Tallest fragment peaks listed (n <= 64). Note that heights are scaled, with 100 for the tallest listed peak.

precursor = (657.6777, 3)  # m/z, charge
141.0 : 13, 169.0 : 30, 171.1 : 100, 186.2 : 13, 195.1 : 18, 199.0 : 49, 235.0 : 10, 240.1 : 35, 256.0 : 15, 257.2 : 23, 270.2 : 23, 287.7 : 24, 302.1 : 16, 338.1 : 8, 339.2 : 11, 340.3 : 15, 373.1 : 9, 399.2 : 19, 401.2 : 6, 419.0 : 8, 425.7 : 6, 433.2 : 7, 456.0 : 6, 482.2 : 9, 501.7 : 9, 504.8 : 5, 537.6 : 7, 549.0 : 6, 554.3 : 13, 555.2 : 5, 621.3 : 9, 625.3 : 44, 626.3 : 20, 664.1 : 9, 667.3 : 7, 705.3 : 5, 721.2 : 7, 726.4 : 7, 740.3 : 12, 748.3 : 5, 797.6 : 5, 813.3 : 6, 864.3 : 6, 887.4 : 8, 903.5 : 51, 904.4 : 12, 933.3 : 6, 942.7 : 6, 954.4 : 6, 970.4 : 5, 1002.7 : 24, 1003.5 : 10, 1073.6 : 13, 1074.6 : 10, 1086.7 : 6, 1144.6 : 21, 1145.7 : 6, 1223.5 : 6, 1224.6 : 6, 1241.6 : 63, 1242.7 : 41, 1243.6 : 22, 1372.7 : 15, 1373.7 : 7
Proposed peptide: VVVGLMMPAAVYDAHELR
Probability: 99%
Modifications: none
Precursor error: -0.3 ppm
Cleavages seen: 10 of 17
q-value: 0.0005
Protein match: Annexin A4 isoform X1 (anxa4, A0AC58GJ28)
Residues: 81-98
Peak assignments: 554.3: y4, 625.3: y5, 740.3: y6, 903.5: y7, 1002.7: y8, 501.7: y8++, 1073.6: y9, 537.6: y9++, 1144.6: y10, 1241.6: y11, 621.3: y11++, 1372.7: y12, 199.0: b2, 399.2: y3-H2O, 171.1: a2, 270.2: a3 or y2-H2O, 555.2: y4 isotope, 626.3: y5 isotope, 904.4: y7 isotope, 1003.5: y8 isotope, 1074.6: y9 isotope, 1145.7: y10 isotope, 1242.7: y11 isotope, 1373.7: y12 isotope

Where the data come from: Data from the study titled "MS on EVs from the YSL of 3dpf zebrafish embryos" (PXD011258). The sample was prepared from Danio rerio. Digestion of the proteins employed trypsin. Precursors were fragmented using HCD; instrument: LTQ Orbitrap. Fragment m/z values are accurate only to about 0.5.